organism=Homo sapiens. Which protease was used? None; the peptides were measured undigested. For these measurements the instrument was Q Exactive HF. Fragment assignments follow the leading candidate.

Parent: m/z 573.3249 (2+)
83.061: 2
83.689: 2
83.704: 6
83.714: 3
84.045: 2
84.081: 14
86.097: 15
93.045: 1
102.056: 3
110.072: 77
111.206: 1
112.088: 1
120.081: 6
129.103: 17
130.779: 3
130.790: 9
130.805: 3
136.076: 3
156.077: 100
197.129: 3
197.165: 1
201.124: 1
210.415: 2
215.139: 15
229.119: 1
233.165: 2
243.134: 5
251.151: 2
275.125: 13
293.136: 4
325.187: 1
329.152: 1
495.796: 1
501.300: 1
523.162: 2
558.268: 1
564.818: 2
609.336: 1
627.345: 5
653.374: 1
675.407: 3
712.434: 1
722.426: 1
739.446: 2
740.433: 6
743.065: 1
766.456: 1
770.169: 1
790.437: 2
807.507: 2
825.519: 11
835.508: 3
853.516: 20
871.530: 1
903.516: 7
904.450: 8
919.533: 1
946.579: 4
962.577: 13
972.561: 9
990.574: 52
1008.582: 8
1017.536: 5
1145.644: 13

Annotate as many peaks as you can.
156.077 y1 +H; 293.136 y2 +H; 675.407 y5 +RII; 790.437 y6 +D; 903.516 y7 +L; 243.134 b2 +EI; 627.345 b5 +LDR; 740.433 b6 +I; 853.516 b7 +I; 990.574 b8 +H; 495.796 b8++; 275.125 y2-H2O; 609.336 b5-H2O; 722.426 b6-H2O; 835.508 b7-H2O; 972.561 b8-H2O; 102.056 a1; 215.139 a2; 712.434 a6; 825.519 a7; 962.577 a8; 564.818 precursor-NH3++; 1145.644 precursor; 201.124 internal-LD-CO; 229.119 internal-LD; 251.151 internal-IH; 84.045 Imm-E-H2O; 86.097 Imm-L/I; 110.072 Imm-H; 112.088 Imm-R-NH3

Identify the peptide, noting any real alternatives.
EILDRIIHH - firm

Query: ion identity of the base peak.
You are looking at y1 at m/z 156.077, which corresponds to the last residue (H), charge 1+.

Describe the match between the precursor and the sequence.
Theoretical m/z 573.3249; mass error 0.0 ppm.

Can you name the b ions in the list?
b2, b5, b6, b7 and b8.

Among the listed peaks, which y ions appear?
y1, y2, y5, y6 and y7.